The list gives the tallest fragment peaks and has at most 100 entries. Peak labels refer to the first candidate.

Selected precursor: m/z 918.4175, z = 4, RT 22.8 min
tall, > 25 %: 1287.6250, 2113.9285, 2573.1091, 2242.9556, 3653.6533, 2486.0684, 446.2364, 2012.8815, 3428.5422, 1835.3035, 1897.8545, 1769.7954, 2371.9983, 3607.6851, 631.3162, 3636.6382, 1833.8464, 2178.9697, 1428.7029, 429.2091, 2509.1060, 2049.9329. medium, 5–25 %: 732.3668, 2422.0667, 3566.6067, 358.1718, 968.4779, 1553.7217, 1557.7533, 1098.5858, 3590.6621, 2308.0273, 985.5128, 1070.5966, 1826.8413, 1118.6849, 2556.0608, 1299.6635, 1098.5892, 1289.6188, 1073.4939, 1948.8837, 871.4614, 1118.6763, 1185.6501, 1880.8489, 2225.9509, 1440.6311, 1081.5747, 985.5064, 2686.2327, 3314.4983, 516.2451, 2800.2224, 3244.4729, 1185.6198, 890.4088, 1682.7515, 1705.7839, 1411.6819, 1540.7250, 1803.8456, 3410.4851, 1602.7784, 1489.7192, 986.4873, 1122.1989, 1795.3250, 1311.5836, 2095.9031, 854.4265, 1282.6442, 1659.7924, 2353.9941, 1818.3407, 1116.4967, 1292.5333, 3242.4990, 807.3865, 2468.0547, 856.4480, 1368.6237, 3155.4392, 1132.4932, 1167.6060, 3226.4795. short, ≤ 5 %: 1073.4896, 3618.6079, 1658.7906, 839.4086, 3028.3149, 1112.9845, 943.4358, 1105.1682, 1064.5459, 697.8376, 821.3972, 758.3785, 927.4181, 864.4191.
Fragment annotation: y4 446.2364, y6 631.3162, y7 732.3668, y13 1440.6311, y14 1553.7217, y15 1682.7515, y16 1769.7954, y17 1897.8545, y18 2012.8815, y19 2113.9285, y20 2242.9556, y21 2371.9983, y22 2486.0684, y23 2573.1091, y25 2800.2224, y28 3155.4392, y29 3242.4990, y30³⁺ 1105.1682, y31 3428.5422, b3 358.1718, b4 429.2091, b5 516.2451, b7 758.3785, b8 871.4614, b9 985.5064, b10 1098.5892, b11 1185.6198, b12 1299.6635, b13 1428.7029, b14 1557.7533, b15 1658.7906, y14-CH4SO 1489.7192, y17-CH4SO 1833.8464, y17-NH3 1880.8489, y18-CH4SO 1948.8837, y19-CH4SO 2049.9329, y19-H2O 2095.9031, y20-CH4SO 2178.9697, y20-NH3 2225.9509, y20-H2O²⁺ 1112.9845, y21-H2O 2353.9941, y22-CH4SO 2422.0667, y22-H2O 2468.0547, y23-NH3 2556.0608, y31-H2O 3410.4851, y31-H2O²⁺ 1705.7839, b8-NH3 854.4265, b9-NH3 968.4779, b10-NH3 1081.5747, b11-H2O 1167.6060, b12-NH3 1282.6442, b13-NH3 1411.6819, b14-NH3 1540.7250, b15-NH3²⁺ 821.3972, a10 1070.5966
Rank 1: NKDASKNLNLSNEETDQSEIRM[+15.9949]SGTC[+57.0215]TGQPSSR - 99%
Modifications: oxidation on M22 and carbamidomethylation on C26; Share of listed intensity explained: 62%; Bond coverage: 21 of 32; Organism: Homo sapiens; Residues whose order the peaks leave open: N1-K2, K6-N7, R21-C26, G28-Q29, P30-R33

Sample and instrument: The biological material was derived from Homo sapiens. The digestion used trypsin. Acquisition: HCD on Q Exactive.